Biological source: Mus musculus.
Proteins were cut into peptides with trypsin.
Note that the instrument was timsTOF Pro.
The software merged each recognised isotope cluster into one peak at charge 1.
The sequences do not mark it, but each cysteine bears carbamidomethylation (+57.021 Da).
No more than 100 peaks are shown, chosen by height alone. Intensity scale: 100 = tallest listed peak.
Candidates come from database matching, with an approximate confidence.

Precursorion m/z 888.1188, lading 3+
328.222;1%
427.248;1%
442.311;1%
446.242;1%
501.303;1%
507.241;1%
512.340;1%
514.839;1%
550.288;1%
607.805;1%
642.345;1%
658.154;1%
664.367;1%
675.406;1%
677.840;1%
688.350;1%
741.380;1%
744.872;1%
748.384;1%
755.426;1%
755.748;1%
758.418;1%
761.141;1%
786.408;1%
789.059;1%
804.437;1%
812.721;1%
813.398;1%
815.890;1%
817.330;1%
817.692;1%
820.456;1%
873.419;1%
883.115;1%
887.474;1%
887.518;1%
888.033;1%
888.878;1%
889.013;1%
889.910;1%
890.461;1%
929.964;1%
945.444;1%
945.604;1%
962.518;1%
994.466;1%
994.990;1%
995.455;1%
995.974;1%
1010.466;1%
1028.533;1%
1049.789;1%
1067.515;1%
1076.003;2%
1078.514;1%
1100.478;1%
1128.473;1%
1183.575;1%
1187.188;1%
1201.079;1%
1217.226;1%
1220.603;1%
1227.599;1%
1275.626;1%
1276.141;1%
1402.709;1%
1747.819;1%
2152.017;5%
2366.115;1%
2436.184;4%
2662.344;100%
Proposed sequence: ILAK[+86.0368]YEIDLDTSDHAHLEHISR, probability 35%
Precursor neutral mass: 2661.335 Da
Peak annotations:
446.242	y7++
512.340	b4
550.288	y9++
607.805	y10++
675.406	b5
804.437	b6
812.721	y20+++
815.890	y14++
873.419	y15++
929.964	y16++
962.518	y8
994.466	y17++
1067.515	b18-NH3++
1076.003	y18++
1201.079	b20++
2436.184	y20